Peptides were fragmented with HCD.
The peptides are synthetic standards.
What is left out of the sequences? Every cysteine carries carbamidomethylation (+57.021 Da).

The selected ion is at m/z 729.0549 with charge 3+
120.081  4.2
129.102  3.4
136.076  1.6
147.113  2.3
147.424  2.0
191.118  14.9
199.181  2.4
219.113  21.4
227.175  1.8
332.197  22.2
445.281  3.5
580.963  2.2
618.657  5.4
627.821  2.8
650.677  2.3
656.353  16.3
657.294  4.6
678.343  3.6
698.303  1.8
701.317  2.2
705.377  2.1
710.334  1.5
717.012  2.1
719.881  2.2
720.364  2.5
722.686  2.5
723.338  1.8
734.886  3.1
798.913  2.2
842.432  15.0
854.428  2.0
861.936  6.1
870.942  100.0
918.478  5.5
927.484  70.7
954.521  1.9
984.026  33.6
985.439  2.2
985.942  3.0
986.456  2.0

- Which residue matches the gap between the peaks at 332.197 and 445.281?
  The interval measures 113.084 and matches leucine or isoleucine (L/I), residue mass 113.084.

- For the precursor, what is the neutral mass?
  The neutral mass is 2184.143 Da, from (m/z − 1.00728) × 3.

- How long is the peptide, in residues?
  It contains 19 residues.

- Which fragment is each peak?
  120.081 -> imm F | 129.102 -> y1-H2O | 136.076 -> imm Y | 147.113 -> y1 | 191.118 -> a2 | 199.181 -> int IL-CO | 219.113 -> b2 | 227.175 -> int IL | 332.197 -> b3 | 445.281 -> b4 | 618.657 -> y16+++ | 627.821 -> y10++ | 656.353 -> y17+++ | 678.343 -> y11++ | 705.377 -> y18+++ | 734.886 -> y12++ | 798.913 -> y13++ | 842.432 -> y14++ | 861.936 -> y15-H2O++ | 870.942 -> y15++ | 918.478 -> b16-NH3++ | 927.484 -> y16++ | 984.026 -> y17++

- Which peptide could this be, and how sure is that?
  AFILGSQLTYHQRIHSGEK - secure